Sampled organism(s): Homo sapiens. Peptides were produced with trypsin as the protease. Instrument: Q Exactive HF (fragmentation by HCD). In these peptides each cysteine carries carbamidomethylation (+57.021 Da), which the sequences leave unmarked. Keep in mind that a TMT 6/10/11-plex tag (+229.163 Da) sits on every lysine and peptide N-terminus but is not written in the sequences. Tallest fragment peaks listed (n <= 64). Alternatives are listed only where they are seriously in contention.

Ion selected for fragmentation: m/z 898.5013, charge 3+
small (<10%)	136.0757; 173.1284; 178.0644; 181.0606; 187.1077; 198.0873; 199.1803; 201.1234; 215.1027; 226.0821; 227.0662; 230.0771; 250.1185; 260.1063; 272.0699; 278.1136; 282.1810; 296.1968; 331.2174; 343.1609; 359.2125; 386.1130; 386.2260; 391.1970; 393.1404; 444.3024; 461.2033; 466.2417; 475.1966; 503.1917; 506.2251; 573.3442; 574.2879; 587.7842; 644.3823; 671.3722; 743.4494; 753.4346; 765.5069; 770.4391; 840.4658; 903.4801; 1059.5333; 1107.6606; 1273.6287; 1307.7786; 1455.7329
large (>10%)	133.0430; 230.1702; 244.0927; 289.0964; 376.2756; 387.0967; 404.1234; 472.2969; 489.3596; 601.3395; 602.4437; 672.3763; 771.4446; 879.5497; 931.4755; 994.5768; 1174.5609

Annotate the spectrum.
C(cam) immonium (133.0430); Y immonium (136.0757); LS-CO internal (173.1284); DV-CO internal (187.1077); LS internal (201.1234); DV internal (215.1027); DN internal (230.0771); intact tag (230.1702); QD internal (244.0927); NY-CO internal (250.1185); VC internal (260.1063); NY internal (278.1136); CQ internal (289.0964); a(1) (331.2174); QDV internal (343.1609); b(1) (359.2125); y(1) (376.2756); NYL internal (391.1970); DNY internal (393.1404); CQD internal (404.1234); a(2) (444.3024); b(2) (472.2969); y(2) (489.3596); VCQD internal (503.1917); LDNY internal (506.2251); a(3) (573.3442); b(3) (601.3395); y(3) (602.4437); a(4) (644.3823); b(4) (672.3763); a(5) (743.4494); b(5)-H2O (753.4346); y(4) (765.5069); b(5) (771.4446); y(5) (879.5497); a(6) (903.4801); b(6) (931.4755); y(6) (994.5768); b(7) (1059.5333); y(7) (1107.6606); b(8) (1174.5609); b(9) (1273.6287); y(9) (1307.7786); b(11)-H2O (1455.7329)

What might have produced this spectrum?
ELEAVCQDVLSLLDNYLIK - very high, 99%

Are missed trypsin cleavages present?
Count: 0.

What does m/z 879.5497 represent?
For m/z 879.5497, the assignment is y(5): the last 5 residues (NYLIK), charge 1+.

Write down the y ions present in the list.
y1, y2, y3, y4, y5, y6, y7 and y9.

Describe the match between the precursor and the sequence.
The m/z should be 898.4994 in theory, so the error is +2.1 ppm.